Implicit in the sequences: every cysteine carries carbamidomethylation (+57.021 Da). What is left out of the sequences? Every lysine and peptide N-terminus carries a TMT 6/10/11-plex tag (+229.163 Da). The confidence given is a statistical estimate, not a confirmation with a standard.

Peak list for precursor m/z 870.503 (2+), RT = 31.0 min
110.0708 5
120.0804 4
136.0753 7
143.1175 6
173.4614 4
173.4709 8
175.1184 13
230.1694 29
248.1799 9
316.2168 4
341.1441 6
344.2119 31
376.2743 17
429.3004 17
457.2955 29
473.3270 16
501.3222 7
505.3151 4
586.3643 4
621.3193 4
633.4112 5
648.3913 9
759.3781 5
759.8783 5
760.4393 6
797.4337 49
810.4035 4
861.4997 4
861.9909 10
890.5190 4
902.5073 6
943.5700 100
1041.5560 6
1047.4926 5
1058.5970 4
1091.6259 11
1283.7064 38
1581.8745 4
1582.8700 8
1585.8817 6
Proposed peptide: NLPQDPFIGAGLIR
Estimated confidence: 0.99
Formula: C77[13C]4H131N20[15N]O21
Explained intensity: 68%
Backbone bonds with an ion: 7 of 13
Protein: Uncharacterized protein (CTHT_0010220, G0S0J3)
Protein positions: 583-596
Organism: Chaetomium thermophilum
Neutral mass: 1738.991 Da
Order taken from the database: P3-Q4, P6-F7, G9-I13
Fragment ions: 943.5700 [y9], 797.4337 [b5], 1283.7064 [y12], 344.2119 [b1], 457.2955 [b2], 230.1694 [intact tag], 429.3004 [a2], 175.1184 [y1], 861.9909 [precursor-NH3++], 341.1441 [internal-PQD], 1041.5560 [b7], 1058.5970 [y10], 861.4997 [precursor-H2O++], 316.2168 [a1], 120.0804 [imm F], 586.3643 [y6]

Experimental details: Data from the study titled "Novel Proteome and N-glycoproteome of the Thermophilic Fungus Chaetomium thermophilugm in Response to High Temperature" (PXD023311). Sample from Thermochaetoides thermophila. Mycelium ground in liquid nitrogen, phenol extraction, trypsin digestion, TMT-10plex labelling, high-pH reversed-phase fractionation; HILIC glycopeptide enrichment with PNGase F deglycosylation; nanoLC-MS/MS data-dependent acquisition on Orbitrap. Sample conditions: strain: CGMCC 3.17990; material: mycelium; medium: CCM medium; time: 3 days growth; temperature: 30, 50 and 55 °C mixed in one TMT set; fraction: 18. The proteins underwent trypsin digestion. Instrument = Q Exactive Plus; fragmentation = HCD.